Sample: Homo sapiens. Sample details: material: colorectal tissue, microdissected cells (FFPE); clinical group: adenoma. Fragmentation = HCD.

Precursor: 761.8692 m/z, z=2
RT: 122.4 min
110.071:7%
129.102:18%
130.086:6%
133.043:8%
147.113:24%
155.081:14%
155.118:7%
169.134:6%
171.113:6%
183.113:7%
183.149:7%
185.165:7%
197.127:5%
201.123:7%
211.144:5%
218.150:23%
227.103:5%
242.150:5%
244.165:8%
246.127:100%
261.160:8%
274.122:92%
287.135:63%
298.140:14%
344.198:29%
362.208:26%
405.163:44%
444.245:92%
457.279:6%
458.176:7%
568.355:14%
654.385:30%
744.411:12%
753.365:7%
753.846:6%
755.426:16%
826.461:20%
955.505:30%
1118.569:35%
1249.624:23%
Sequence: C[Carbamidomethyl]LMYEATPIPEAK
Estimated confidence: confident
Alternatives: none
Modifications: carbamidomethylation on C1
Mass error: +2.0 ppm
Protein match: E1A-binding protein p400 (EP400, Q96L91)
Species: Homo sapiens
Residues whose order the peaks leave open: C1-L2, P8-I9, P10-E11
What each peak is:
129.102 y_1-H2O
130.086 y_1-NH3
133.043 a_1
147.113 y_1
183.149 internal-PI-CO
201.123 y_2-NH3
211.144 internal-PI
218.150 y_2
227.103 internal-PE
246.127 a_2
274.122 b_2
298.140 internal-PEA
405.163 b_3
444.245 y_4
654.385 y_6
753.365 precursor-NH3 2+
755.426 y_7
826.461 y_8
955.505 y_9
1118.569 y_10
1249.624 y_11